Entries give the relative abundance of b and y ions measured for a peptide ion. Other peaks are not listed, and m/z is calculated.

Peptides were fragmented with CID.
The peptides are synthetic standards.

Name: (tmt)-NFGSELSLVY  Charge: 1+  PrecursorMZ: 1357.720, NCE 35
BEGIN PEAKS
[491.282,3] [b2]
[548.303,3] [b3]
[635.335,5] [b4]
[764.378,26] [b5]
[877.462,29] [b6]
[964.494,40] [b7]
[1077.578,53] [b8]
[1176.646,100] [b9]
END PEAKS

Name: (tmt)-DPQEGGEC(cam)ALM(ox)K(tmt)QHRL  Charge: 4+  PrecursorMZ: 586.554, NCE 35
BEGIN PEAKS
[277.164,1] [y4^2]
[288.203,6] [y2]
[345.197,39] [b1]
[353.209,2] [y6^3]
[390.904,6] [y7^3]
[414.583,5] [y8^3]
[425.262,9] [y3]
[442.250,12] [b2]
[455.793,11] [y5^2]
[467.927,26] [y9^3]
[510.941,12] [y10^3]
[529.311,16] [y6^2]
[529.948,44] [y11^3]
[548.955,72] [y12^3]
[553.320,48] [y4]
[570.308,62] [b3]
[621.371,46] [y8^2]
[634.656,2] [y14^3]
[667.007,46] [y15^3]
[686.005,9] [b14^3]
[699.351,39] [b4]
[701.386,100] [y9^2]
[738.038,2] [b15^3]
[756.373,22] [b5]
[765.908,26] [y10^2]
[794.418,50] [y11^2]
[813.394,18] [b6]
[822.929,99] [y12^2]
[887.451,48] [y13^2]
[895.945,2] [b12^2]
[942.437,11] [b7]
[959.974,2] [b13^2]
[1173.504,1] [b9]
END PEAKS

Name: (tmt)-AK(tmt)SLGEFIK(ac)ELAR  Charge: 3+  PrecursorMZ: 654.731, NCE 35
BEGIN PEAKS
[246.156,1] [y2]
[301.207,4] [b1]
[329.736,9] [b2^2]
[359.240,26] [y3]
[373.252,18] [b3^2]
[386.240,1] [y6^2]
[429.794,18] [b4^2]
[458.305,14] [b5^2]
[459.774,4] [y7^2]
[488.283,8] [y4]
[522.826,42] [b6^2]
[596.361,84] [b7^2]
[658.465,3] [b2]
[737.955,46] [b9^2]
[745.497,1] [b3]
[771.472,11] [y6]
[802.477,100] [b10^2]
[831.493,17] [y12^2]
[859.019,25] [b11^2]
[894.537,23] [b12^2]
[918.541,20] [y7]
[1044.645,5] [b6]
[1047.583,4] [y8]
[1104.605,17] [y9]
[1191.714,3] [b7]
[1217.689,3] [y10]
[1304.721,7] [y11]
END PEAKS

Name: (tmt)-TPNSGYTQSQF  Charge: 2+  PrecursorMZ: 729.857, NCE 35
BEGIN PEAKS
[294.145,7] [y2]
[331.218,24] [b1]
[381.177,22] [y3]
[428.271,4] [b2]
[509.235,11] [y4]
[542.314,14] [b3]
[610.283,49] [y5]
[629.346,36] [b4]
[686.367,21] [b5]
[773.346,5] [y6]
[830.368,5] [y7]
[849.430,100] [b6]
[917.400,9] [y8]
[950.478,30] [b7]
[1078.537,68] [b8]
[1128.496,25] [y10]
[1165.569,20] [b9]
END PEAKS